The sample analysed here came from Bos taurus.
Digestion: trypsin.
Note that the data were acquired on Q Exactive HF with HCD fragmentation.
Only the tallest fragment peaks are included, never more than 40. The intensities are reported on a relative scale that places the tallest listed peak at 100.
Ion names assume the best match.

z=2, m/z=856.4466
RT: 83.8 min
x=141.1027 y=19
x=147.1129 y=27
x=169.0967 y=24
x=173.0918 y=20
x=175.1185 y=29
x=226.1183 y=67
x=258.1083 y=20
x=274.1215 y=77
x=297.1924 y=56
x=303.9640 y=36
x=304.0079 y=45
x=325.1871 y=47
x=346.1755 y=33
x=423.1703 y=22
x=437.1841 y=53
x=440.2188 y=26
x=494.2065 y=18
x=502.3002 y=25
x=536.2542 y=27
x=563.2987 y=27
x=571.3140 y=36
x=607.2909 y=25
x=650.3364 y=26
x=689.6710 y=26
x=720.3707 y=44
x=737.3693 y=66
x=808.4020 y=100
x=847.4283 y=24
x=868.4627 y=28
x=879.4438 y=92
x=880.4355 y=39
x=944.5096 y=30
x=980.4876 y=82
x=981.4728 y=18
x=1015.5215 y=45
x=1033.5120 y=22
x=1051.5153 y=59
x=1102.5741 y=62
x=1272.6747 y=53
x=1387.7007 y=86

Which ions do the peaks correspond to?
141.1027 [a2], 169.0967 [b2], 175.1185 [y1], 226.1183 [b3], 297.1924 [a4], 325.1871 [b4], 440.2188 [b5], 502.3002 [y4], 847.4283 [precursor-H2O++], 944.5096 [y8], 1102.5741 [y10], 1272.6747 [y12], 1387.7007 [y13]

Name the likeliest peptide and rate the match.
PAGVDGLSALDVDEVVR
Confidence: 0.99

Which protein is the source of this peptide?
Protein tyrosine phosphatase receptor type N2 (PTPRN2, F1MDF8), residues 314 to 330.